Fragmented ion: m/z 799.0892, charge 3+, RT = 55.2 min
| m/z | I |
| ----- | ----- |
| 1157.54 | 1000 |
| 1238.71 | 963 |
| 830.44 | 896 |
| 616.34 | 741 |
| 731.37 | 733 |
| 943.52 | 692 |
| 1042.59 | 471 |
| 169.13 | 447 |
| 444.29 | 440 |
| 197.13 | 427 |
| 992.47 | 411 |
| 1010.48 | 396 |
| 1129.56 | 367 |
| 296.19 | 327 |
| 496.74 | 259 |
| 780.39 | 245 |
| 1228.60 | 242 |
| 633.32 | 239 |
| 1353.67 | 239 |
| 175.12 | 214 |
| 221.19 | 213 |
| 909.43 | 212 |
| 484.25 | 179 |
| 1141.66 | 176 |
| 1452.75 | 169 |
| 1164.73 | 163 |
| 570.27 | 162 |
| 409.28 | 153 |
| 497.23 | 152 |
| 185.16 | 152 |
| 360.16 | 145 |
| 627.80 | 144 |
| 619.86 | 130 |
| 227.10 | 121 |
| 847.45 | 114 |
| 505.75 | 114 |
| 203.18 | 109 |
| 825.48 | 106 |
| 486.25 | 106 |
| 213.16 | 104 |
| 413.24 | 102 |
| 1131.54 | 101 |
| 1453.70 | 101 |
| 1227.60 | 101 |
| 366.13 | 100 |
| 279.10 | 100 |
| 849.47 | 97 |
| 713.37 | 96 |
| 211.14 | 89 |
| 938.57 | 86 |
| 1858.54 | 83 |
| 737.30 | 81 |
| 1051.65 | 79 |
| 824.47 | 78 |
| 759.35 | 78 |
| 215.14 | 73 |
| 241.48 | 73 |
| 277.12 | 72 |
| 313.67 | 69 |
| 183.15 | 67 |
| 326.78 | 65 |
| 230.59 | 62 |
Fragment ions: 169.13: internal PV-CO, 175.12: y1, 185.16: internal VL-CO, 197.13: internal PV, 213.16: internal VL, 277.12: internal FE, 296.19: internal PVV, 409.28: internal PVVL, 444.29: y4, 486.25: b4, 496.74: b8-H2O++, 497.23: b8-NH3++, 505.75: b8++, 570.27: b9-H2O++, 616.34: y6, 619.86: y12++, 627.80: b10++, 633.32: b5, 713.37: y7-H2O, 731.37: y7, 780.39: b6, 830.44: y8, 909.43: b7, 943.52: y9, 992.47: b8-H2O, 1010.48: b8, 1042.59: y10, 1129.56: a9, 1141.66: y11, 1157.54: b9, 1238.71: y12, 1353.67: b11, 1452.75: b12
Plausible peptides:
1. RMPTFFETFPVVLVDGDGIVR (99%)
PTMs: none | Molecular formula: C111H171N27O30S | Intensity explained: 79% | Cleavages seen: 14 of 20 | Measured neutral mass: 2394.246 Da | Stretches of unproven order: R1-T4, G16-D17, G18-V20

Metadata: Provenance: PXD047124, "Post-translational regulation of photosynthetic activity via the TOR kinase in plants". The sample was prepared from Nicotiana benthamiana. Sample conditions: material: leaf; treatment: biotin labelling; time: 30 min; extract: streptavidin enrichment of biotinylated proteins. Proteins were proteolysed with trypsin. Mass spectrometer Q Exactive, fragmentation HCD.